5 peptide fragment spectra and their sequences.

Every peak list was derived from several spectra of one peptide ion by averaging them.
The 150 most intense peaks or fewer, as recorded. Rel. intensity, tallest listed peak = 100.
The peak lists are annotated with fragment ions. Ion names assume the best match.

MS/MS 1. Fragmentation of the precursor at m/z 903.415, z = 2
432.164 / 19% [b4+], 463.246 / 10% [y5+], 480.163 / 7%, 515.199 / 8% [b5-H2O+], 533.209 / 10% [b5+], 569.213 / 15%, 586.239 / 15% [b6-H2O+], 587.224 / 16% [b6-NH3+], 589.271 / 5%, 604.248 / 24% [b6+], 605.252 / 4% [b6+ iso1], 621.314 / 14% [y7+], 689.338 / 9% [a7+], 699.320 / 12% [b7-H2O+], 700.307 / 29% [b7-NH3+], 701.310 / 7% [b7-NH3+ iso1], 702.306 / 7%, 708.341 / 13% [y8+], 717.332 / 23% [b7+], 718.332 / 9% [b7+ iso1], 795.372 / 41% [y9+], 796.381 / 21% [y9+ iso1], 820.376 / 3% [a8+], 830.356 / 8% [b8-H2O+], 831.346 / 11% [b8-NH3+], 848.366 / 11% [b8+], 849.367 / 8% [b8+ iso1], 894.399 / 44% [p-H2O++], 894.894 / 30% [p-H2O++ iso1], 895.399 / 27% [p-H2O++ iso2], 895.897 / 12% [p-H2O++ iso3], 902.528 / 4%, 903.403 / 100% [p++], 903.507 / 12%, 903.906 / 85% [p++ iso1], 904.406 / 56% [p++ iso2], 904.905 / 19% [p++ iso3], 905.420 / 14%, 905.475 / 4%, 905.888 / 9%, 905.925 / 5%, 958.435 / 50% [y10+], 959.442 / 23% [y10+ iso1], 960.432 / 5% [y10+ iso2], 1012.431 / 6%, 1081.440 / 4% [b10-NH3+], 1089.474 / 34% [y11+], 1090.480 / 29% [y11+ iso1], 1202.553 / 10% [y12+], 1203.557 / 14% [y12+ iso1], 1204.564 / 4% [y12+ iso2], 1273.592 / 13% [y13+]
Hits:
  QSDTTALMYSSGTTGASK: 0.99

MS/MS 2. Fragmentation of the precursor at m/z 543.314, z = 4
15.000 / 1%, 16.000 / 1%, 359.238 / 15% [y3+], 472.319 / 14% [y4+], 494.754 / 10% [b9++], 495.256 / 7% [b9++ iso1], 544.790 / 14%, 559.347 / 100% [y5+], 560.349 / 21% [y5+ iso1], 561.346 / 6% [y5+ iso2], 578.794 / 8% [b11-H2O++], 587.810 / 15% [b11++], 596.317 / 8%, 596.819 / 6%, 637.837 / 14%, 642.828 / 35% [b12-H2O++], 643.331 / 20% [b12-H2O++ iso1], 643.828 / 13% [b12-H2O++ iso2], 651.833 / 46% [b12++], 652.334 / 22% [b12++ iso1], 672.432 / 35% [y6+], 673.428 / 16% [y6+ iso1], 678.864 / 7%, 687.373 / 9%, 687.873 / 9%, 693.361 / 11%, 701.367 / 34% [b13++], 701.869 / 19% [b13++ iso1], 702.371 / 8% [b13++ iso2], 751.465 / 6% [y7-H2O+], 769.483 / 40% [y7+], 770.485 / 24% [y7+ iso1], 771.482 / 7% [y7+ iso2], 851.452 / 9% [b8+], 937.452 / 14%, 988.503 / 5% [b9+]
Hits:
  TILHSIADHVSQVPLSLAIR: 0.90

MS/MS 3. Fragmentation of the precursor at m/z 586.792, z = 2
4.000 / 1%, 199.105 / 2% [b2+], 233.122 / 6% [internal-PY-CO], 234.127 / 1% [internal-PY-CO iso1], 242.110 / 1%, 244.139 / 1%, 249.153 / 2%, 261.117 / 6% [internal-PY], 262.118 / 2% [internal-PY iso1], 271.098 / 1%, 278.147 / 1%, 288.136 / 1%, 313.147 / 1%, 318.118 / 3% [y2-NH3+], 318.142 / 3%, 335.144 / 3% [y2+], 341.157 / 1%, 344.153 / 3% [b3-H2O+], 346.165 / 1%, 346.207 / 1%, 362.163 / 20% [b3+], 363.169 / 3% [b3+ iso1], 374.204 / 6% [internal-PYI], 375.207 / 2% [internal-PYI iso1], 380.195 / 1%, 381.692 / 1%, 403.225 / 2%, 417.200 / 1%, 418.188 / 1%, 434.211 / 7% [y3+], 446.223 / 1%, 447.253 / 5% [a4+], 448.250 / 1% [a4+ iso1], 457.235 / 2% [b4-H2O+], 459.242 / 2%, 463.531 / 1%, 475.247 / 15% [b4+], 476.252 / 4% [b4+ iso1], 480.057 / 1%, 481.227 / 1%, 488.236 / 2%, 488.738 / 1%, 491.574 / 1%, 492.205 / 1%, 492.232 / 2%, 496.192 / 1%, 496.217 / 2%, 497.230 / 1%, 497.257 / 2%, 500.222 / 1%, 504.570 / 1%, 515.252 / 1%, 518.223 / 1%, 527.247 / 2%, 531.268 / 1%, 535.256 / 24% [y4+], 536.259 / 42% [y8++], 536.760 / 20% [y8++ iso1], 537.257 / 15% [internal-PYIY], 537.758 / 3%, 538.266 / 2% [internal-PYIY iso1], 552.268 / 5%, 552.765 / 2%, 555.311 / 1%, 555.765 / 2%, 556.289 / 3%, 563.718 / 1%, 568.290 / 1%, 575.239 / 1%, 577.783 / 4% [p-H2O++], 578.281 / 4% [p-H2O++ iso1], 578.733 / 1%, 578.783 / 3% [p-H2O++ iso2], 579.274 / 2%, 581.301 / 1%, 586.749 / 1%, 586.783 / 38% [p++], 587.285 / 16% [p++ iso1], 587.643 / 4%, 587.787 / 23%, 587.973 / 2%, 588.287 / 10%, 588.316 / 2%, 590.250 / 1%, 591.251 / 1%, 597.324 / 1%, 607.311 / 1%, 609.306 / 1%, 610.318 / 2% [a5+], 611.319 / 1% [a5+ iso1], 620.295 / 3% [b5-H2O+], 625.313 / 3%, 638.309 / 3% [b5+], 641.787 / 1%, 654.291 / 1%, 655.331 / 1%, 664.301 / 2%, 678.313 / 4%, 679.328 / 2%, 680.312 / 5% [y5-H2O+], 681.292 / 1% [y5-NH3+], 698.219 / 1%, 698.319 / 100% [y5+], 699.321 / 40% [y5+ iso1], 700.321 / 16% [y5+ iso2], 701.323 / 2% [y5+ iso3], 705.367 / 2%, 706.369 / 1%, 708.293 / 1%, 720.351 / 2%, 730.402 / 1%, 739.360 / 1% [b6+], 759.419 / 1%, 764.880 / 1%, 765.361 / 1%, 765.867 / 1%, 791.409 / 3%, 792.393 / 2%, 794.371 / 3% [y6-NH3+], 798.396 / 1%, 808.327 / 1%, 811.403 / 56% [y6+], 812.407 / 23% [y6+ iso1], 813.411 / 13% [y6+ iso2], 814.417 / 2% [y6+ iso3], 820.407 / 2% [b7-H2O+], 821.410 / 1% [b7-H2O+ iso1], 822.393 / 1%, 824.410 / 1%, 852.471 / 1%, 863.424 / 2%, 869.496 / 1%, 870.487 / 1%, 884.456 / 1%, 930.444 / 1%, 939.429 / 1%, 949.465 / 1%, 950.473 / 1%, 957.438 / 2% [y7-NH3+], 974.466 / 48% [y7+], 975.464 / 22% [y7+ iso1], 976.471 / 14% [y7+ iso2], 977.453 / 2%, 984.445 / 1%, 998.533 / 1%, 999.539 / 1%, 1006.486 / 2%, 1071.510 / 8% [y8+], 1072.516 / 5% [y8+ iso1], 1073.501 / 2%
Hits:
  TPYIYTVC[Carbamidomethyl]R: 0.99

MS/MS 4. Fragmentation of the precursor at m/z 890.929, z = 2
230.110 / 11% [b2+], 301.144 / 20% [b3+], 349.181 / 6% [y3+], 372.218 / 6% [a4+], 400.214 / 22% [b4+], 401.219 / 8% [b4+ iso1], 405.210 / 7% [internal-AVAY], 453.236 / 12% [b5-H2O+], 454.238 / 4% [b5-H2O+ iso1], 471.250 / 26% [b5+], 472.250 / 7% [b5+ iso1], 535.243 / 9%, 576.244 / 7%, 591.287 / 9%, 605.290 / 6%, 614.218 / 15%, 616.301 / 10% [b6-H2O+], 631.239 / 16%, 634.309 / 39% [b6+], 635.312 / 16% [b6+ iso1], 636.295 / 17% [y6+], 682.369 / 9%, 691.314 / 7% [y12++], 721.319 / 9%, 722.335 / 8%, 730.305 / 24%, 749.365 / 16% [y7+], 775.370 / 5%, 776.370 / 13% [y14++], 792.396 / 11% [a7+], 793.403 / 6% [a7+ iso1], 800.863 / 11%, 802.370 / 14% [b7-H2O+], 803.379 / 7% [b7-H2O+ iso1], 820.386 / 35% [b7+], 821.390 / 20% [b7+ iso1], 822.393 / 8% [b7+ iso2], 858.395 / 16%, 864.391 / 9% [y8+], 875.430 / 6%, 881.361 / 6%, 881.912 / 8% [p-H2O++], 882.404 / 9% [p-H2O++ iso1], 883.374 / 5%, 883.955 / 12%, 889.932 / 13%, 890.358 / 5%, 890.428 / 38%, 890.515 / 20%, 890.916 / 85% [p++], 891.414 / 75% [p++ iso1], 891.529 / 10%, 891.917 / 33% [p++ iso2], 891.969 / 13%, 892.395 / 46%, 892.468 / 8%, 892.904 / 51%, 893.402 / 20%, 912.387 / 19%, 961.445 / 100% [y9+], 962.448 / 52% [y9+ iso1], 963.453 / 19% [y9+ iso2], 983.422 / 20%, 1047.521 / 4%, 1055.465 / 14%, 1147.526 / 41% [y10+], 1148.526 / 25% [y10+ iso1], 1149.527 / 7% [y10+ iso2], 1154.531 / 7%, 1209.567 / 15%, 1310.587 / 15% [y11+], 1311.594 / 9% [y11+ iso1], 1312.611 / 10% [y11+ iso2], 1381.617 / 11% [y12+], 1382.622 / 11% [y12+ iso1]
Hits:
  TQAVAYWPDISAESSR: 0.99

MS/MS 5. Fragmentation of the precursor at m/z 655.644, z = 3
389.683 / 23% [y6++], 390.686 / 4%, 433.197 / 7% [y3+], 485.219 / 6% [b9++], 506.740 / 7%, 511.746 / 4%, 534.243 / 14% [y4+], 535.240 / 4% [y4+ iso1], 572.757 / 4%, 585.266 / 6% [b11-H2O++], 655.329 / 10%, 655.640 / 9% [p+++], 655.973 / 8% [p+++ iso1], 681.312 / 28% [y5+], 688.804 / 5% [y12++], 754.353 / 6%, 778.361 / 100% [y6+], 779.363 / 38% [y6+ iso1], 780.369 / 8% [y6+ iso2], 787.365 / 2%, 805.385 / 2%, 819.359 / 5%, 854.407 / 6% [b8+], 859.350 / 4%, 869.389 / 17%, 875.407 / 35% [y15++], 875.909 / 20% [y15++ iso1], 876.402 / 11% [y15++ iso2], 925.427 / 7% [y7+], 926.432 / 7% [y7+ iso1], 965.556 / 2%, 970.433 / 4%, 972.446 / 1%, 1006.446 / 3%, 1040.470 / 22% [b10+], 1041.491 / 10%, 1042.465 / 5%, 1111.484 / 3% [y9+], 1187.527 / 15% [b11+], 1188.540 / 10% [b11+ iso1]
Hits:
  SQLM[Oxidation]IHGADAFPFTEER: 0.99

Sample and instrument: Sample from Zea mays. Fragmented using CID.